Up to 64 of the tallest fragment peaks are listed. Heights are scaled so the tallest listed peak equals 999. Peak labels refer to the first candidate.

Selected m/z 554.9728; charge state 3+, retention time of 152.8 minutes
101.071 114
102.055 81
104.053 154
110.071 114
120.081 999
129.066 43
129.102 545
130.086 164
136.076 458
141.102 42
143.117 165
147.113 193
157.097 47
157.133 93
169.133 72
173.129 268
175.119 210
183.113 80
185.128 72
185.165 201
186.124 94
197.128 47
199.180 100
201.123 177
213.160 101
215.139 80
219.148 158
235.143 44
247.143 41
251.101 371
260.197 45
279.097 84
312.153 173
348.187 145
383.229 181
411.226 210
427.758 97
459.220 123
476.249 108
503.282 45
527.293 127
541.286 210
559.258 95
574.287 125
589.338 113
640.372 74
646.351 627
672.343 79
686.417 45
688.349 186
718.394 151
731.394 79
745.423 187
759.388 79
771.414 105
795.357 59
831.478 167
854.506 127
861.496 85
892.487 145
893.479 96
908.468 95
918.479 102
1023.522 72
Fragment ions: 147.113 = y1, 348.187 = y4, 476.249 = y5, 589.338 = y6, 646.351 = y7, 745.423 = y8, 892.487 = y9, 1023.522 = y10, 186.124 = b2, 527.293 = b5, 640.372 = b6, 771.414 = b7, 918.479 = b8, 129.102 = y1-H2O, 130.086 = y1-NH3, 459.220 = y5-NH3, 101.071 = imm Q, 104.053 = imm M, 120.081 = imm F
Possible identities:
1) GKQNVIMFVGLQGSGK: very strong
Share of listed intensity explained: 43%
Protein match: Signal recognition particle subunit SRP54 (SRP54, P61011)
Protein positions: 99-114
Measured neutral mass: 1661.897 Da

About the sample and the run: The specimen is from Homo sapiens. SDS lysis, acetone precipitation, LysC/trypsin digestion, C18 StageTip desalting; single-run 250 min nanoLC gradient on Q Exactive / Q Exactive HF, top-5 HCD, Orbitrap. Sample details: material: cell line; strain: OVCA433. Peptides were generated by digestion with trypsin. How were the ions fragmented? By HCD.